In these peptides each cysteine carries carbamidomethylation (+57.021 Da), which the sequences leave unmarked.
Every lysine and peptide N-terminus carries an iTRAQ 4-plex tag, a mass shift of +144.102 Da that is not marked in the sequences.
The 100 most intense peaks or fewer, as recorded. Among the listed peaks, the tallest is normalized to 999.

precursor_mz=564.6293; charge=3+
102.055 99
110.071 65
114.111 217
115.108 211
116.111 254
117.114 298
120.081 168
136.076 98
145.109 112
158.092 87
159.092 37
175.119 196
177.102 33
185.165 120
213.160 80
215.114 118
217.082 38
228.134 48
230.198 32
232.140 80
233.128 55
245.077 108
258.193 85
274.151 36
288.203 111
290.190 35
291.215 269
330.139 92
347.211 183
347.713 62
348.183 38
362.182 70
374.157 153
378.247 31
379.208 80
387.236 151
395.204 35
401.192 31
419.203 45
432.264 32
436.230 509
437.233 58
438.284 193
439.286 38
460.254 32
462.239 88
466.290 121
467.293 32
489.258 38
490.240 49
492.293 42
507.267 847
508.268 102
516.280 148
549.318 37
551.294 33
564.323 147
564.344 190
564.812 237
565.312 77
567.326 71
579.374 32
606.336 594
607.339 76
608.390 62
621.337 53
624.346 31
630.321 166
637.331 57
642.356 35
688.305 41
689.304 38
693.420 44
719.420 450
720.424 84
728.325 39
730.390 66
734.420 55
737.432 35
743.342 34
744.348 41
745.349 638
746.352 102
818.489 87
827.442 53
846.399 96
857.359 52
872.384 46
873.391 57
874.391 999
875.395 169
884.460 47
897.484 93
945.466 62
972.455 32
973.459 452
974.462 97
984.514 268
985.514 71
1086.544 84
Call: IEENDEVLVAGFGR 0.99
Mass error: +0.8 ppm; Bonds covered: 13 of 13; Termini: one end was not made by the enzyme
Fragment ions:
102.055	imm. E
114.111	reporter
115.108	reporter
116.111	reporter
117.114	reporter
120.081	imm. F
145.109	tag ion
158.092	y1-NH3
175.119	y1
185.165	int VL-CO
213.160	int VL
215.114	y2-NH3
217.082	int DE-CO
228.134	int VAG
230.198	a1
232.140	y2
245.077	int DE
258.193	b1
362.182	y3-NH3
379.208	y3
387.236	b2
419.203	y4-NH3
436.230	y4
437.233	y4+i
490.240	y5-NH3
507.267	y5
508.268	y5+i
516.280	b3
606.336	y6
607.339	y6+i
630.321	b4
719.420	y7
720.424	y7+i
728.325	b5-NH3
745.349	b5
746.352	b5+i
818.489	y8
846.399	a6
857.359	b6-NH3
874.391	b6
875.395	b6+i
945.466	a7
973.459	b7
974.462	b7+i
1086.544	b8

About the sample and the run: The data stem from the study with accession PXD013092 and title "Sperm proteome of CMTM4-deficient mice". Material from Mus musculus was analysed. Sample conditions: material: sperm; itraq mix: Cmtm4 knockout and wild type. Digestion protease: trypsin. The measurements were made on Q Exactive.